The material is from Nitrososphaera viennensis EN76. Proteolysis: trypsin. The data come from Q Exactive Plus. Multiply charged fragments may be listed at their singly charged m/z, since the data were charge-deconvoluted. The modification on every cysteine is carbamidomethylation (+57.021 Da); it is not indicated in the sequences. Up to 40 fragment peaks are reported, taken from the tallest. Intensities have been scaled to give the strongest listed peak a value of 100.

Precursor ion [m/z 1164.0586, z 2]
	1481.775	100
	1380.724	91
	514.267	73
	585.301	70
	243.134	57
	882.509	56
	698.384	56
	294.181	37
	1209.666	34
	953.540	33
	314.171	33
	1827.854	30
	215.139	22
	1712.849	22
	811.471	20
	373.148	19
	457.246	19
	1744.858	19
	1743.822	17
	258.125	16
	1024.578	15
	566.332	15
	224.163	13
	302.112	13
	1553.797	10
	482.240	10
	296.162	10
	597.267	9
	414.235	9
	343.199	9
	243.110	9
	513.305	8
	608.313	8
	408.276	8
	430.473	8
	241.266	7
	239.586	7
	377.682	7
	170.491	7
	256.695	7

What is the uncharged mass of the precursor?
2326.103 Da, found by subtracting 1.00728 from the m/z and multiplying the difference by 2.

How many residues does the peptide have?
A total of 22 residues.

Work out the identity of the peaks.
y2 +FK at 294.181; y3 +Y at 457.246; y4 +G at 514.267; y5 +A at 585.301; y6 +L at 698.384; y7 +L at 811.471; y8 +A at 882.509; y9 +A at 953.540; y10 +A at 1024.578; y12 +GQ at 1209.666; y14 +GN at 1380.724; y15 +T at 1481.775; y17 +CA at 1712.849; y18 +D at 1827.854; b2 +EL at 243.134; b3 +A at 314.171; b3-H2O at 296.162; b4-H2O at 482.240; b5-H2O at 597.267; a2 at 215.139; AW internal at 258.125; WD internal at 302.112; AWD internal at 373.148

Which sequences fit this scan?
* ELAWDCATGNGQAAALLAGYFK [99%]

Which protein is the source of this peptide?
Putative SAM-dependent methyltransferase (NVIE_015220, A0A060HRD8), residues 45 to 66.

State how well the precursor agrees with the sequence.
The error is -1.1 ppm relative to the theoretical m/z of 1164.0599.

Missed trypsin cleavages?
Count: 0.

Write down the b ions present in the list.
b2 and b3.